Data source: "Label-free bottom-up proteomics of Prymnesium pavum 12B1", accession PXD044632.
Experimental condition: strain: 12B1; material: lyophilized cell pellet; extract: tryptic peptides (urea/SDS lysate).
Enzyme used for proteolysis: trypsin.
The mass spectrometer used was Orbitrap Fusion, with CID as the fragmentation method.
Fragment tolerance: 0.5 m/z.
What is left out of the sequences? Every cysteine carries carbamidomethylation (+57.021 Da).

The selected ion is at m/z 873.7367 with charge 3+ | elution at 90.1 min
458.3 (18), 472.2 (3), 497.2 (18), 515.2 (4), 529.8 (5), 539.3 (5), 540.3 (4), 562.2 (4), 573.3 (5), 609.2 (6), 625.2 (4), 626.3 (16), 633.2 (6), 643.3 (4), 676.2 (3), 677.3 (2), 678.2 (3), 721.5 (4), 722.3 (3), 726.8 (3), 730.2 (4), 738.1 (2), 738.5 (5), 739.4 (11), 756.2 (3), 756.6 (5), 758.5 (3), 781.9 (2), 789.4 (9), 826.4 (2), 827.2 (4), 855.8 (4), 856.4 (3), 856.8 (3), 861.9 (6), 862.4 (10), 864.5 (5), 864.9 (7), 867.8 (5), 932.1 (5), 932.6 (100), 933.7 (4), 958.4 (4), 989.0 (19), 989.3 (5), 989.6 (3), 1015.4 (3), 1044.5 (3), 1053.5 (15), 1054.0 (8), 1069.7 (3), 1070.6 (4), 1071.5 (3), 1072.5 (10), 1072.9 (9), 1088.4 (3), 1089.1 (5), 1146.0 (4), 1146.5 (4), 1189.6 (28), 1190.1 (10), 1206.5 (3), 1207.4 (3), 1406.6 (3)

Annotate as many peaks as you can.
458.3,y4+
497.2,b5-NH3+
573.3,y5+
626.3,b6-NH3+
643.3,b6+
739.4,b7-NH3+
756.6,b7+
932.6,y16++
989.0,y17++
1053.5,y18++
1072.5,b19-H2O++
1089.1,y19++
1189.6,y21++

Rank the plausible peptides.
#1 QLSNAELPCFGNDDDRVDDLAVR: almost certain

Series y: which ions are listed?
y4, y5, y16, y17, y18, y19 and y21.

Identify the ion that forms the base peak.
Assignment for m/z 932.6: y16++, i.e. the last 16 residues (PCFGNDDDRVDDLAVR), charge 2+.